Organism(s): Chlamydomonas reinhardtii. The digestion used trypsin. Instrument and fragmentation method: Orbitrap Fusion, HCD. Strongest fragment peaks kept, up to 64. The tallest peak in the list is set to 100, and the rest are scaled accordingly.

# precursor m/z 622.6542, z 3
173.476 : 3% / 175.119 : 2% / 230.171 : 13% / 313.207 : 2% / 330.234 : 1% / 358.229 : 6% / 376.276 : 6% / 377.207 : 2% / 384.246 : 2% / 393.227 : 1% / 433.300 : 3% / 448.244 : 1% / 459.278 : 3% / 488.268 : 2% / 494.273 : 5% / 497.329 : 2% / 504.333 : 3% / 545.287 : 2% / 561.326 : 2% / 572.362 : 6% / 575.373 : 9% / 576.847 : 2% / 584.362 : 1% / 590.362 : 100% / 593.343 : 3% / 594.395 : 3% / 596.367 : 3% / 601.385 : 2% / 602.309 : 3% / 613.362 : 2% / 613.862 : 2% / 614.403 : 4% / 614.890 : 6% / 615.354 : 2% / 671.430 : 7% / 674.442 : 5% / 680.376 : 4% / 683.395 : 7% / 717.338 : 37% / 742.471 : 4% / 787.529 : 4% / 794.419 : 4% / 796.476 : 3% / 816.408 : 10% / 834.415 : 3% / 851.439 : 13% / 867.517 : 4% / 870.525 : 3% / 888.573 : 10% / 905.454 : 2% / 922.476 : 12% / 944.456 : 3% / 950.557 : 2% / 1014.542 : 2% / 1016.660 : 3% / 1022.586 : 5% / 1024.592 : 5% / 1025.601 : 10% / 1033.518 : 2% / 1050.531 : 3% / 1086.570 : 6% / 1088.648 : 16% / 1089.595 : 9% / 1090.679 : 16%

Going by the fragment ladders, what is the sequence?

A neutral mass of 1864.941 Da follows from the precursor at m/z 622.6542 with charge 3+.

y ladder, read from the C-terminal end, beginning with water plus a proton (19.018):
y1 175.119: +156.101 = R
y3 393.227: +218.108 = a gap that may be A + F (this step gives no order)
y4 494.273: +101.046 = T
y5 593.343: +99.070 = V
y6 680.376: +87.033 = S
y7 794.419: +114.043 = N
y8 851.439: +57.020 = G
y9 922.476: +71.037 = A
y10 1050.531: +128.055 = Q
Subtract the last y ion from the whole peptide (MH+): 815.42 = a stretch that the mass alone does not identify

From the N-terminus, the b series, with one proton (1.007) as its origin:
b? 488.268: +487.261 = tentatively E + E, after taking off the terminal +229.16
b? 545.287: +57.019 = G
b? 602.309: +57.022 = G
b? 717.338: +115.029 = D
b? 816.408: +99.070 = V
b? 944.456: +128.048 = Q

Sequence with mass gaps: [487.261 Da]GGDVQAGNSVT[218.108 Da]R.

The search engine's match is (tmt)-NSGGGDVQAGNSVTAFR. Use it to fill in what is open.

The gap of 487.261 is (tmt)-NSG, calculated 487.259.
The gap of 218.108 is AF, calculated 218.106.
The whole peptide comes to 1864.923 Da, against 1864.941 measured.

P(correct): 0.90
Peak annotations:
175.12: y1
393.23: y3
494.27: y4
593.34: y5
680.38: y6
794.42: y7
851.44: y8
922.48: y9
1050.53: y10
488.27: b3
545.29: b4
602.31: b5
717.34: b6
816.41: b7
944.46: b8
834.42: y8-NH3
905.45: y9-NH3
1033.52: y10-NH3
230.17: cleaved tag